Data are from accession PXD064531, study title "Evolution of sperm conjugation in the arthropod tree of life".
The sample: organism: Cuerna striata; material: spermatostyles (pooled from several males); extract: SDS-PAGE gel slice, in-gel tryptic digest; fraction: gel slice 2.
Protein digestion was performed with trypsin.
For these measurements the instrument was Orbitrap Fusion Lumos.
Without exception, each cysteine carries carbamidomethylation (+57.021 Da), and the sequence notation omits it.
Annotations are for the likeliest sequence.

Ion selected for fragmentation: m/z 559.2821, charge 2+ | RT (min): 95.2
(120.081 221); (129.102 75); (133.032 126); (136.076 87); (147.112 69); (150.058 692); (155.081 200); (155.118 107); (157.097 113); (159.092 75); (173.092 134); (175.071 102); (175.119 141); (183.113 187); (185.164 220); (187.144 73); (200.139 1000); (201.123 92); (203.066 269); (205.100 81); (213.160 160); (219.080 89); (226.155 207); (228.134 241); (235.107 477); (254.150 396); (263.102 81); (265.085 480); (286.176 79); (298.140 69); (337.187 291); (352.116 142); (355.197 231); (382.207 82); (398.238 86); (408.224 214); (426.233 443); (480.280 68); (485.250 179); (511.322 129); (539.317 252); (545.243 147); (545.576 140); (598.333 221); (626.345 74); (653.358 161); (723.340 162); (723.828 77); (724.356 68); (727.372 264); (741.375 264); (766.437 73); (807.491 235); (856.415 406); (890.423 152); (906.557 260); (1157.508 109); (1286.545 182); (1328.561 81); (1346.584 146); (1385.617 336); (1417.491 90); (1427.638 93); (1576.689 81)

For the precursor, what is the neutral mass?
1116.550 Da, where the mass equals 2 times (m/z − 1.00728).

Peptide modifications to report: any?
None.

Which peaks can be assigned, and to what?
150.058 (y1), 265.085 (y2), 352.116 (y3), 890.423 (y9), 228.134 (b2), 382.207 (b4), 653.358 (b7), 766.437 (b8), 200.139 (a2), 254.150 (int PGV), 286.176 (int TAL), 355.197 (int PGVT), 426.233 (int PGVTA), 539.317 (int PGVTAL)

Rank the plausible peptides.
NLPGVTALSDM (0.99)
Probably mixed in: DFEELFYR (2+, m/z 559.76): 175.119 (y1), 263.102 (b2), 485.250 (y3), 598.333 (y4), 727.372 (y5), 856.415 (y6)